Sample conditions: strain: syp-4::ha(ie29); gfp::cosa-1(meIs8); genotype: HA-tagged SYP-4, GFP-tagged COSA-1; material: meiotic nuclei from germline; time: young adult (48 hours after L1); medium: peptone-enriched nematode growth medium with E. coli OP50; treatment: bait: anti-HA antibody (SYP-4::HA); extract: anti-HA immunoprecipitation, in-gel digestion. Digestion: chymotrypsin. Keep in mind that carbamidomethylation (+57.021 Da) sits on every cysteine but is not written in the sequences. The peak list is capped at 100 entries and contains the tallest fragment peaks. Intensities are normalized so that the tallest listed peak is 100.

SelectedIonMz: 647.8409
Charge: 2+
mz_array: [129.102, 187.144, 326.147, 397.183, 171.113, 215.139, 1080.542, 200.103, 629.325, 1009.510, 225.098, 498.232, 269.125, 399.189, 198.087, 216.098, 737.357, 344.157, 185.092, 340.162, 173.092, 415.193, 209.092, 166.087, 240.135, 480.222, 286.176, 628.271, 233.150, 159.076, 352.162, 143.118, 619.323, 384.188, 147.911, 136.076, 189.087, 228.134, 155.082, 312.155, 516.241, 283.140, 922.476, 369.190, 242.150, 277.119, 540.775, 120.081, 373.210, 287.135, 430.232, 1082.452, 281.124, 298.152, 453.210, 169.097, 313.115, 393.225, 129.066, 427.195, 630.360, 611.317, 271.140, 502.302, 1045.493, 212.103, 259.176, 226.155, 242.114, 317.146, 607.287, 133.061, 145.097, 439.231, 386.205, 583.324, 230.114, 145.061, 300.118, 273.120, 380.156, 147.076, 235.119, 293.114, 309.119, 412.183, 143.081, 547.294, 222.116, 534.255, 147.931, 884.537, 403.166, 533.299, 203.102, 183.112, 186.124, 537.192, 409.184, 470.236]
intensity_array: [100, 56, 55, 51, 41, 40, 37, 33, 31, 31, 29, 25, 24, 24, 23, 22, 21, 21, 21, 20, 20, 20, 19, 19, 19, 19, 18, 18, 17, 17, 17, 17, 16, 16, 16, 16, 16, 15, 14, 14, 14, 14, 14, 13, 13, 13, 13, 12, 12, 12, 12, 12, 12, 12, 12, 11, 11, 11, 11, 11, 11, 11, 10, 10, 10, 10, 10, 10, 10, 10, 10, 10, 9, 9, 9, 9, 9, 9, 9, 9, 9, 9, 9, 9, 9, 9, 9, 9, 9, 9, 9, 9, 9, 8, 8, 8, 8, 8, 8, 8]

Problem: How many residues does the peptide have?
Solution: 12 residues long.

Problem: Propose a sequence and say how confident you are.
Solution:
  TLASGKTNEARF 0.99

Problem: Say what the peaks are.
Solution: 120.081 imm. F, 166.087 y1, 187.144 a2, 215.139 b2, 286.176 b3, 373.210 b4, 393.225 y3, 430.232 b5, 540.775 y10++, 737.357 y6, 922.476 y8, 1009.510 y9, 1080.542 y10